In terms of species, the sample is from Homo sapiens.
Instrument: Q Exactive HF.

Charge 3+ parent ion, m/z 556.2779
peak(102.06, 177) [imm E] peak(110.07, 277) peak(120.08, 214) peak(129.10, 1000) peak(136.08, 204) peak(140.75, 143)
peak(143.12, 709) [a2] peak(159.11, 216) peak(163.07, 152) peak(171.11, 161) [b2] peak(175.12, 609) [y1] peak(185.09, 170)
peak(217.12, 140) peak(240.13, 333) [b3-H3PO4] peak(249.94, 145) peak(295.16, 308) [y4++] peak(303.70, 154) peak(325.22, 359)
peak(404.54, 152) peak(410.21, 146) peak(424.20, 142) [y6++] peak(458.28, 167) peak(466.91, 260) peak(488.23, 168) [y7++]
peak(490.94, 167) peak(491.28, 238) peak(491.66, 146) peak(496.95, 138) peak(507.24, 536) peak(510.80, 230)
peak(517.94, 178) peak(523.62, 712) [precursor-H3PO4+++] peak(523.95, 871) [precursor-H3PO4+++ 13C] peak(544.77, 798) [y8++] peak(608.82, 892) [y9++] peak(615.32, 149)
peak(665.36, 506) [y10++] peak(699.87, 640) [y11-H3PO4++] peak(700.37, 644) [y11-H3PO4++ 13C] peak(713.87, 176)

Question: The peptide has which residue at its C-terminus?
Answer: It is arginine (R).

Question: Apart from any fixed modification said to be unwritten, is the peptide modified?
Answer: Yes, this peptide has phosphorylation on S3.

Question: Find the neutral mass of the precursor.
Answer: Neutral mass = 3 × (m/z − 1.00728) = 1665.812 Da.

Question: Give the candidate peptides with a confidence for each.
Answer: GIS(ph)IKLQEEERER
Assignment confidence: secure

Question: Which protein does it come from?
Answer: Small ribosomal subunit protein eS17 (RPS17, P08708), residues 68 to 80.

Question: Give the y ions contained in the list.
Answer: y1, y4, y6, y7, y8, y9 and y10.